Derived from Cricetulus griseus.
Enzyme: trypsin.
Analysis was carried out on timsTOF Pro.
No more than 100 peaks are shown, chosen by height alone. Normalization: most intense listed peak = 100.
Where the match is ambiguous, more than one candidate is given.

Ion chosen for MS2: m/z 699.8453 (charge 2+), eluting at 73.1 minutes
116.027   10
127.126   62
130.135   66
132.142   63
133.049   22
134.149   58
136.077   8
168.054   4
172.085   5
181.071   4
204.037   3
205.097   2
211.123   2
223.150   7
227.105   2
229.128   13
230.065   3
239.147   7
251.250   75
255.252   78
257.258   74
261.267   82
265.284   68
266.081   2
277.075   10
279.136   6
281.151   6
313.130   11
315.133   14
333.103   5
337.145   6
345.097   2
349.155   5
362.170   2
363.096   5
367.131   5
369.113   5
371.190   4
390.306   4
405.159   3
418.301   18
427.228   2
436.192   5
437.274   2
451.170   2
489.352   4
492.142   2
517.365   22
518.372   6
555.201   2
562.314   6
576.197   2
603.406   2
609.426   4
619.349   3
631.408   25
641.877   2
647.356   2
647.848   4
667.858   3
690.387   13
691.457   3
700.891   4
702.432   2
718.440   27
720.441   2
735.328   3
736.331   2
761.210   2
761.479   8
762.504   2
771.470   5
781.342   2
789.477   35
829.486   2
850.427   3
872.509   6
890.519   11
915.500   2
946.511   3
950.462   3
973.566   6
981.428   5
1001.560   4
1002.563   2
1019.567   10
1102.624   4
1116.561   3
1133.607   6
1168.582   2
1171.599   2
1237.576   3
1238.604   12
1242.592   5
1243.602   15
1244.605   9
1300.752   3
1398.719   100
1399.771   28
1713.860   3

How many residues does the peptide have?
Peptide length = 10 residues.

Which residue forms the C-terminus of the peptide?
Serine, S.

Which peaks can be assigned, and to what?
127.13 reporter ion, 130.14 reporter ion, 132.14 reporter ion, 134.15 reporter ion, 266.08 y2+, 363.10 y3-NH3+, 390.31 a1+, 418.30 b1+, 492.14 y4-NH3+, 517.37 b2+, 518.37 b2+ 13C, 631.41 b3+, 718.44 b4+, 761.48 a5+, 771.47 b5-H2O+, 789.48 b5+, 872.51 b6-H2O+, 890.52 b6+, 1001.56 b7-H2O+, 1002.56 b7-H2O+ 13C, 1019.57 b7+, 1133.61 b8+

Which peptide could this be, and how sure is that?
1) (tmtpro)-LVNSATENC(cam)S (near certain, 99%)

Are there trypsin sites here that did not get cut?
None were missed.

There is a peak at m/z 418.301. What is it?
The ion b1+ gives the peak at m/z 418.301; it corresponds to the first residue (L), charge 1+.

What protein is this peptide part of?
ubiquitinyl hydrolase 1 (H671_2g5656, A0A061IJW8), residues 315 to 324.